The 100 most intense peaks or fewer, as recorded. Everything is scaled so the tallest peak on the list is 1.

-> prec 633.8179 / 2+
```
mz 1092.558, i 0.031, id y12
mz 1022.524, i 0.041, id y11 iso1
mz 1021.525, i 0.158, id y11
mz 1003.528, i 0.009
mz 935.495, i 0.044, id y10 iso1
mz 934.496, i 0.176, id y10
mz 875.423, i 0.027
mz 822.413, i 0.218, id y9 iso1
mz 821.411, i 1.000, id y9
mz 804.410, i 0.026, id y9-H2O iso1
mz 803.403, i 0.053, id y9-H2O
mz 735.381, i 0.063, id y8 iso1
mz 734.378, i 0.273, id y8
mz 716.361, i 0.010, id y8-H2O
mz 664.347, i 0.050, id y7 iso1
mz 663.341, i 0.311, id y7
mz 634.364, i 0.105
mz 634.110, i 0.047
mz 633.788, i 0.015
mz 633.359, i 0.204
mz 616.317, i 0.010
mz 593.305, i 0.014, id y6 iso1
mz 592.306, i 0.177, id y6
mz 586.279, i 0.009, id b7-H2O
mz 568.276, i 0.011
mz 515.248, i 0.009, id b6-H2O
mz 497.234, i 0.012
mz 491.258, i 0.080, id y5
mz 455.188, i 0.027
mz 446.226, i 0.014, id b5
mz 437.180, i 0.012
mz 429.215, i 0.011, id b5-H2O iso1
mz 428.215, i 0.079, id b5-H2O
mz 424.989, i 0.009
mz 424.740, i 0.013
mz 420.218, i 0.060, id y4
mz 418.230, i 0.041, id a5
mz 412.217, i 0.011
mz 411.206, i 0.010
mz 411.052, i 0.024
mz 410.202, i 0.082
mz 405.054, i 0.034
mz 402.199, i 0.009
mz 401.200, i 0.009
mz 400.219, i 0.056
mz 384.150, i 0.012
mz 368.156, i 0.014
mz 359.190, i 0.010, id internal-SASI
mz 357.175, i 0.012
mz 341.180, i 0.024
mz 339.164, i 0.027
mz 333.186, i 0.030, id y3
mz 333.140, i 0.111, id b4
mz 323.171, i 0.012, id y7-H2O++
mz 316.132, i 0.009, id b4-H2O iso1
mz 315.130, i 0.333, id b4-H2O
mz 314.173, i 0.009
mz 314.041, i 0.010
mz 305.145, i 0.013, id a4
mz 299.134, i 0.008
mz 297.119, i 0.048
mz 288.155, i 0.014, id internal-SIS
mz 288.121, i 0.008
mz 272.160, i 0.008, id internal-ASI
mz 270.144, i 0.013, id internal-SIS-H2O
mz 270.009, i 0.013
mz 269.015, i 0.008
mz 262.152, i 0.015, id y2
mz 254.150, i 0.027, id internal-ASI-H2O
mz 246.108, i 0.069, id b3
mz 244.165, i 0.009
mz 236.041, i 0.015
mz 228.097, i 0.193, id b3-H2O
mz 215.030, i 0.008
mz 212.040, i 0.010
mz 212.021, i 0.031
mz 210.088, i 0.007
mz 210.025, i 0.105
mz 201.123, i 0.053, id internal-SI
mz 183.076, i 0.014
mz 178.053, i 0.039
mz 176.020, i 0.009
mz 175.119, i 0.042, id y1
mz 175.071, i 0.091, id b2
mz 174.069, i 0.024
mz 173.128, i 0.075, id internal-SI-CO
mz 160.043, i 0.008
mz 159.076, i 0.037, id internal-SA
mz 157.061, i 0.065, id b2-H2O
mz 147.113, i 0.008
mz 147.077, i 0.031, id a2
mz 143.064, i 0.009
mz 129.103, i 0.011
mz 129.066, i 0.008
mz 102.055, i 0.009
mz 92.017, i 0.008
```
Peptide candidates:
  SSASISAATASASR | 99%
Mass error: +0.1 ppm | Explained intensity: 77% | From protein: Sulfate transport system permease protein CysW (cysW, Q9I6K9) | Taxon: Pseudomonas aeruginosa | Stretches of unproven order: none

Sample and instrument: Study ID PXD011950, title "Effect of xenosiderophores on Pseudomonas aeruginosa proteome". The sample was prepared from Pseudomonas aeruginosa PAO1. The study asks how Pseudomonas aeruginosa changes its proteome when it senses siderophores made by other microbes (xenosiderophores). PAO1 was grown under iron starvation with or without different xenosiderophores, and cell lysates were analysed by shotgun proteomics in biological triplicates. The sample: strain: PAO1; material: cell lysate; medium: iron-starvation medium. The enzyme used for digestion was trypsin. Instrument: Q Exactive.